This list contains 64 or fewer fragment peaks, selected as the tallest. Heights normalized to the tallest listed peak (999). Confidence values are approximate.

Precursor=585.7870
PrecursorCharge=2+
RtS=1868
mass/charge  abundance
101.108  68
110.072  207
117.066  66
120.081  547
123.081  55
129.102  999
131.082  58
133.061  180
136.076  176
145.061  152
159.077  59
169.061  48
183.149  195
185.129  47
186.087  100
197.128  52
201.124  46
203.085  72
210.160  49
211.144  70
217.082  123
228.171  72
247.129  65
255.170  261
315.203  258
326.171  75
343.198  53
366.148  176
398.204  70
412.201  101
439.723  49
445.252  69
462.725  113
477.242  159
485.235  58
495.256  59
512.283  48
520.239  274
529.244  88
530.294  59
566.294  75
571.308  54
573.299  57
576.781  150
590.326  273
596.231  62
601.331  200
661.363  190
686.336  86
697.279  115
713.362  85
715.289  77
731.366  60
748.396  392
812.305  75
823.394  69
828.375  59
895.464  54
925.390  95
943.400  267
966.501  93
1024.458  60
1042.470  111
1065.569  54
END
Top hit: KVDIDDHTDL, very strong, 99%
Error: +2.6 ppm | Bond coverage: 9 of 9 | Residues the ladder does not order: none
Peak assignments: 247.129 is y2 +DL; 485.235 is y4 +HT; 715.289 is y6 +DD; 828.375 is y7 +I; 943.400 is y8 +D; 1042.470 is y9 +V; 228.171 is b2 +KV; 343.198 is b3 +D; 571.308 is b5 +ID; 686.336 is b6 +D; 823.394 is b7 +H; 412.201 is b7^2; 462.725 is b8^2 +T; 520.239 is b9^2 +D; 697.279 is y6-H2O; 925.390 is y8-H2O; 1024.458 is y9-H2O; 210.160 is b2-H2O; 211.144 is b2-NH3; 326.171 is b3-NH3; 101.108 is a1; 315.203 is a3; 576.781 is precursor-H2O^2; 110.072 is imm H

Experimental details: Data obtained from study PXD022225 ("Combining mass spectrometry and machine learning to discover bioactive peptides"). Source species: Mus musculus. No digest: the peptides were measured without adding a protease. Peptide fragmentation: HCD.